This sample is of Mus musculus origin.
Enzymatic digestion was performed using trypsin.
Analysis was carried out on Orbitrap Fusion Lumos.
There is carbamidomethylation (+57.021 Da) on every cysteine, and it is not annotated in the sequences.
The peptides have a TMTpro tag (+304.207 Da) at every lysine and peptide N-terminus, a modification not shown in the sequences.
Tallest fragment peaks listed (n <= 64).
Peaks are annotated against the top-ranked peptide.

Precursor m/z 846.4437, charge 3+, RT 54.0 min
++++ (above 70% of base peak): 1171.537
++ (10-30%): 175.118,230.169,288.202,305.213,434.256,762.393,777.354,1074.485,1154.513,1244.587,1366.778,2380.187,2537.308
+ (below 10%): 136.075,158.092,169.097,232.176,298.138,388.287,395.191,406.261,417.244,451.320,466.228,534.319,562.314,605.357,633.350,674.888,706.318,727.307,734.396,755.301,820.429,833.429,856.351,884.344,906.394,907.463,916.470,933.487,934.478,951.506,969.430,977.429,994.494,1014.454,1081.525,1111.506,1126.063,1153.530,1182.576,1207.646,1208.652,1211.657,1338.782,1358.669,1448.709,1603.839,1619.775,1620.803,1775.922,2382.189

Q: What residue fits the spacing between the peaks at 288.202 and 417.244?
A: Gap 129.042: glutamate (E), residue mass 129.043.

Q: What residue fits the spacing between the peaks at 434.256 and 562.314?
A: Gap of 128.058 observed, consistent with residue mass 128.059 for glutamine (Q).

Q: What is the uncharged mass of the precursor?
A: 2536.309 Da, i.e. (m/z − 1.00728) × 3.

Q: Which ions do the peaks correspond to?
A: y1 +R (175.118) | y2 +L (288.202) | y3 +E (417.244) | y5 +CE (706.318) | y6 +A (777.354) | y7 +E (906.394) | y8 +A (977.429) | y9 +P (1074.485) | y10 +P (1171.537) | y11 +K (1603.839) | y13 +AT (1775.922) | b1 +E (434.256) | b2 +Q (562.314) | b3 +A (633.350) | b4 +E (762.393) | b5 +A (833.429) | b6 +T (934.478) | b7 +K (1366.778) | y1-NH3 (158.092) | y10-H2O (1153.530) | y10-NH3 (1154.513) | b6-H2O (916.470) | b7-H2O(2+) (674.888) | a1 (406.261) | a2 (534.319) | a3 (605.357) | a4 (734.396) | a7 (1338.782) | precursor (2537.308) | int. PA (169.097) | int. PAE (298.138) | int. PPAE (395.191) | int. PPAEA (466.228) | cleaved tag (305.213)

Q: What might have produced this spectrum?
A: EQAEATKPPAEACEELR 99%

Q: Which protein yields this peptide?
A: Ankycorbin (Rai14, Q9EP71), residues 564 to 580.

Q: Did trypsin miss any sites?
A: Zero.